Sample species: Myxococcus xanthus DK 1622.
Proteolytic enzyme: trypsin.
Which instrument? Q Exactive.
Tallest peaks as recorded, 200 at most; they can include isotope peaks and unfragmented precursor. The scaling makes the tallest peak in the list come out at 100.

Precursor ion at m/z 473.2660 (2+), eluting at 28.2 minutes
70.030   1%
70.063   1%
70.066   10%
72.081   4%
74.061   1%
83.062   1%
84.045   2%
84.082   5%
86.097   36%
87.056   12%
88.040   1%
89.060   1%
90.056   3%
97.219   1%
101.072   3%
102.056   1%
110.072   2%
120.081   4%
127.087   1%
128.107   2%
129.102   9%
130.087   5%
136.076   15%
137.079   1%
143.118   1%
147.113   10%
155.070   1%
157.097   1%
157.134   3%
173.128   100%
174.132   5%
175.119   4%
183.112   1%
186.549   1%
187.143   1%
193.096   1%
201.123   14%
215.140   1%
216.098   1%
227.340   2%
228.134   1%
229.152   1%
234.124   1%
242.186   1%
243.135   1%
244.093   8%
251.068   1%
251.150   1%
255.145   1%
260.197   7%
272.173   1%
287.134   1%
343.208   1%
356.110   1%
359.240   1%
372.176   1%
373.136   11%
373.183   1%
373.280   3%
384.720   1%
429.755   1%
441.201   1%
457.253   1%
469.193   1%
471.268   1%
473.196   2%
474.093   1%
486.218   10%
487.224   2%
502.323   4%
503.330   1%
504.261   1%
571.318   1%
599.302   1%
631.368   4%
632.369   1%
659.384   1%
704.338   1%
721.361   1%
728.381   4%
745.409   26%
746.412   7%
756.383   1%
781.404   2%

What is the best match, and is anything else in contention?
1. SLNEELLK (99%)

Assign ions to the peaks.
- 147.113: y1 +K
- 260.197: y2 +L
- 373.280: y3 +L
- 502.323: y4 +E
- 631.368: y5 +E
- 745.409: y6 +N
- 429.755: y7++ +L
- 201.123: b2 +SL
- 129.102: y1-H2O
- 130.087: y1-NH3
- 242.186: y2-H2O
- 728.381: y6-NH3
- 183.112: b2-H2O
- 781.404: b7-H2O
- 173.128: a2
- 215.140: internal EL-CO
- 216.098: internal NE-CO
- 228.134: internal LN
- 243.135: internal EL
- 244.093: internal NE
- 372.176: internal EEL
- 373.136: internal NEE
- 486.218: internal LNEE
- 84.045: E-H2O immonium
- 84.082: K-NH3 immonium
- 86.097: L/I immonium
- 87.056: N immonium
- 102.056: E immonium
- 174.132: a2 13C
- 487.224: internal LNEE 13C
- 503.330: y4 13C
- 632.369: y5 13C
- 746.412: y6 13C

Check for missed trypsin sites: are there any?
Count: 0.

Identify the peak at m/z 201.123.
The peak at m/z 201.123 comes from b2, that is, the first 2 residues (SL), charge 1+.